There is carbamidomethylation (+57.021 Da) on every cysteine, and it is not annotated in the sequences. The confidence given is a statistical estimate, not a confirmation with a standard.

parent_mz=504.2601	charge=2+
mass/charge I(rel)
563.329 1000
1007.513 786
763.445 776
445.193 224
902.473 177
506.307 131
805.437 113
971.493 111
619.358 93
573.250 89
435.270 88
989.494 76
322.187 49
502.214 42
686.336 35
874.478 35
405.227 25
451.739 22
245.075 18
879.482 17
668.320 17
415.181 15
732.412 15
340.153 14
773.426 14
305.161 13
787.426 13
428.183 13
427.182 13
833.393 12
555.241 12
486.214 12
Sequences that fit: {"DEK(+72.02)GALFR": "75%", "none of these": "25%"}
Precursor neutral mass: 1006.506 Da
What each peak is: [(563.33, "y5"), (1007.51, "prec"), (763.45, "y6"), (445.19, "b3"), (506.31, "y4"), (573.25, "b5"), (435.27, "y3"), (322.19, "y2"), (502.21, "b4"), (686.34, "b6"), (874.48, "y7-H2O"), (245.08, "b2"), (668.32, "b6-H2O"), (305.16, "y2-NH3"), (427.18, "b3-H2O"), (833.39, "b7"), (555.24, "b5-H2O")]

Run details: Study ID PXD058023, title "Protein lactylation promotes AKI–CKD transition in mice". The sample originates from Mus musculus. Digestion enzyme: trypsin. Measured on timsTOF Pro. Charge deconvolution was applied to those fragments whose charge was readable.